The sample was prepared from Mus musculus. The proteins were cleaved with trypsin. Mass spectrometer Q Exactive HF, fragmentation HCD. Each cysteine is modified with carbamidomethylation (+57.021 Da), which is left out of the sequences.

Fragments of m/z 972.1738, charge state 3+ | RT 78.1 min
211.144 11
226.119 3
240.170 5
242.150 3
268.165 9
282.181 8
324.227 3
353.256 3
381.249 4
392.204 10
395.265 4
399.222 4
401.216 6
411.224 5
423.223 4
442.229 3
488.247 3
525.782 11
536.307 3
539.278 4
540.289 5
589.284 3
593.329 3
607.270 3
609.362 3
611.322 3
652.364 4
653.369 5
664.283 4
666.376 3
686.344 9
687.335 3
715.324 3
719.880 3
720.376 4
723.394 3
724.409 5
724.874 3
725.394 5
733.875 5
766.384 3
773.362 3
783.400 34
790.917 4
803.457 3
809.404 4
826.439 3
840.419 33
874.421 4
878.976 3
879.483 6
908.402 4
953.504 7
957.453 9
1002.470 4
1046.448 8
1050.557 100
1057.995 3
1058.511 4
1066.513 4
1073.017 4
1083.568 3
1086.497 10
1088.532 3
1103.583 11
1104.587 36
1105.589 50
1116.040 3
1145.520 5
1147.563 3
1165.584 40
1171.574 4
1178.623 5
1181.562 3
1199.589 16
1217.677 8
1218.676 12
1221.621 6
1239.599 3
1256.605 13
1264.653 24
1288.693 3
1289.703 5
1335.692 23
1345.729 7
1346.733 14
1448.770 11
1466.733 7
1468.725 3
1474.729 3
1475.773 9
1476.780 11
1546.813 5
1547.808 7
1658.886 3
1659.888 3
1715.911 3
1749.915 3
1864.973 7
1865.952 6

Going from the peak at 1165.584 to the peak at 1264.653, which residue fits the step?
Between the peaks lies a gap of 99.069, matching valine (V), for which the residue mass is 99.068.

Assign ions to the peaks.
211.144	int PI
226.119	b2-17
268.165	int IGP
324.227	int PIL
381.249	int IGPI
392.204	y7(2+)
395.265	int PILA
399.222	int VEIG
401.216	y3
423.223	int PPVE
488.247	y4
525.782	y10(2+)
536.307	int PPVEI
589.284	y5
593.329	int PPVEIG
607.270	b5
609.362	int PILAVD
664.283	b6
686.344	y6
724.874	b14-18(2+)
733.875	b14(2+)
766.384	y7-17
783.400	y7
840.419	y8
953.504	y9
957.453	b9
1050.557	y10
1058.511	a10
1086.497	b10
1147.563	y11-18
1165.584	y11
1181.562	b11-18
1199.589	b11
1239.599	b12-17
1256.605	b12
1264.653	y12
1335.692	y13
1448.770	y14
1466.733	b14
1658.886	y16
1659.888	y16+i
1715.911	y17
1749.915	b17
1864.973	b18

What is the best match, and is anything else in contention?
NKFGCGPPVEIGPILAVDPLGPPTSPER
Conf.: 0.99

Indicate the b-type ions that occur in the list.
b5, b6, b9, b10, b11, b12, b14, b17 and b18.

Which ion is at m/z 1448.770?
m/z 1448.770 is due to y14, that is, the last 14 residues (LAVDPLGPPTSPER), charge 1+.

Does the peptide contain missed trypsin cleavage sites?
n = 1; after K2.

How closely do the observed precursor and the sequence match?
The error is -2.2 ppm relative to the theoretical m/z of 972.1759.